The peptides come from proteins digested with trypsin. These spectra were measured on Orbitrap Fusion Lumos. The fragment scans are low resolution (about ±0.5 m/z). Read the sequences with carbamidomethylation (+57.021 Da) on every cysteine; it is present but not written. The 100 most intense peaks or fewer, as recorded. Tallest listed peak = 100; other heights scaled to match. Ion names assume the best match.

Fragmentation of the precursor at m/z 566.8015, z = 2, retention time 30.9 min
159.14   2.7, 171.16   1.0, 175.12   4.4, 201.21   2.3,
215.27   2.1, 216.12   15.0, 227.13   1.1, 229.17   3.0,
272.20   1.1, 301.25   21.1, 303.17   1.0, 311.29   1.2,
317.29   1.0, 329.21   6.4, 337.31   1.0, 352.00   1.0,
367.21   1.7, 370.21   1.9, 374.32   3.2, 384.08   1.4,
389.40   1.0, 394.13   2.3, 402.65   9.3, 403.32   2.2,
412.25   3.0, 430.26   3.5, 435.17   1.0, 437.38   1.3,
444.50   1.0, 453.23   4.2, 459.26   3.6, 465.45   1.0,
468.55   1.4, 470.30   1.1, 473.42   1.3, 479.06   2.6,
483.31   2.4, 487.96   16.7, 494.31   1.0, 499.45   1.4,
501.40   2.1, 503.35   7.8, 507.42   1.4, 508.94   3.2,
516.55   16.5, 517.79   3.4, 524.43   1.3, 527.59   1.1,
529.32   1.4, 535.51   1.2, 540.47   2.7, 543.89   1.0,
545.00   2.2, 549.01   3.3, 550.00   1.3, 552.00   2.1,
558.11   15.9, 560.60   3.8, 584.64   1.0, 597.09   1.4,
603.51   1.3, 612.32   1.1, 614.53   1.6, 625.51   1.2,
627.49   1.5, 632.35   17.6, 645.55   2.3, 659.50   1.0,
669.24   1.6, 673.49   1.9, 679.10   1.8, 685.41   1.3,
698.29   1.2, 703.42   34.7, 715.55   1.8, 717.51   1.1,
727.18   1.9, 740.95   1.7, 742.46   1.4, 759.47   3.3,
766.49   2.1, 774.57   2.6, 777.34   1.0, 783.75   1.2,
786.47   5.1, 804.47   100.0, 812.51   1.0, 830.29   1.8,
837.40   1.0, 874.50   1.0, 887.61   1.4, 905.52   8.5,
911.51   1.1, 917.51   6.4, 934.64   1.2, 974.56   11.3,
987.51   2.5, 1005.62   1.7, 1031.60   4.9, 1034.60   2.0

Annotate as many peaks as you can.
- b2, 159.14
- y1, 175.12
- b3, 216.12
- a4, 301.25
- b4, 329.21
- y3, 374.32
- y7++, 402.65
- b5-H2O, 412.25
- b5, 430.26
- y8++, 459.26
- b6-H2O, 483.31
- y9++, 487.96
- b6, 501.40
- y4, 503.35
- y10++, 516.55
- precursor-H2O++, 558.11
- y5, 632.35
- y6, 703.42
- b8, 759.47
- y7-H2O, 786.47
- y7, 804.47
- y8, 917.51
- y9, 974.56
- y10, 1031.60

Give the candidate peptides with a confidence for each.
TGGITAEEAKR, high, 99%

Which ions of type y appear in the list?
y1, y3, y4, y5, y6, y7, y8, y9 and y10.

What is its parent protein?
ATP-dependent 6-phosphofructokinase (LOC110071755, A0ABM5FPD7), residues 191 to 201.

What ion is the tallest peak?
The ion y7 gives the peak at m/z 804.47; it corresponds to the last 7 residues (TAEEAKR), charge 1+.